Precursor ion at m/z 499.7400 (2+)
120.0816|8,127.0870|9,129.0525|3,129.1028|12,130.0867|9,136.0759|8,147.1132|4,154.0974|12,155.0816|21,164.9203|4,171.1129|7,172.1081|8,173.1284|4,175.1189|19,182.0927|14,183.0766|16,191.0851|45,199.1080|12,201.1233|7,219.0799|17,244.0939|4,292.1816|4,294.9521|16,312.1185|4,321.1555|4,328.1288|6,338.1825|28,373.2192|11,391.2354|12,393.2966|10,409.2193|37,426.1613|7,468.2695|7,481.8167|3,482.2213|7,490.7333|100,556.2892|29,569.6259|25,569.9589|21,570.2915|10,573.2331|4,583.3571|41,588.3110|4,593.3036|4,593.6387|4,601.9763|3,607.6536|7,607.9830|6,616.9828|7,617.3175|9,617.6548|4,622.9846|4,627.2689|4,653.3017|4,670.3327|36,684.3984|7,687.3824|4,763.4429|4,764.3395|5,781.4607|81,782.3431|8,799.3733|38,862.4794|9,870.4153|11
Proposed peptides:
1. QAENFAYR	99%
Molecular formula: C44H63N13O14
Precursor error: +3.7 ppm
Matched intensity: 43%
Bonds covered: 7 of 7
Neutral mass: 997.465 Da
Stretches of unproven order: none
Assigned peaks: p-H2O++ = 490.7333, y6+ = 799.3733, y3+ = 409.2193, y5+ = 670.3327, y4+ = 556.2892, y2+ = 338.1825, y1+ = 175.1189, b2-NH3+ = 183.0766, b2-H2O+ = 182.0927, y7+ = 870.4153, a2+ = 172.1081, imm(F) = 120.0816, imm(Y) = 136.0759, y6-NH3+ = 782.3431, b4-NH3+ = 426.1613, internal-EN = 244.0939, b3-NH3+ = 312.1185, y2-NH3+ = 321.1555, b5-NH3+ = 573.2331, y5-NH3+ = 653.3017

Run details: Derived from Homo sapiens. Peptides were generated by digestion with trypsin. Fragmentation mode: HCD.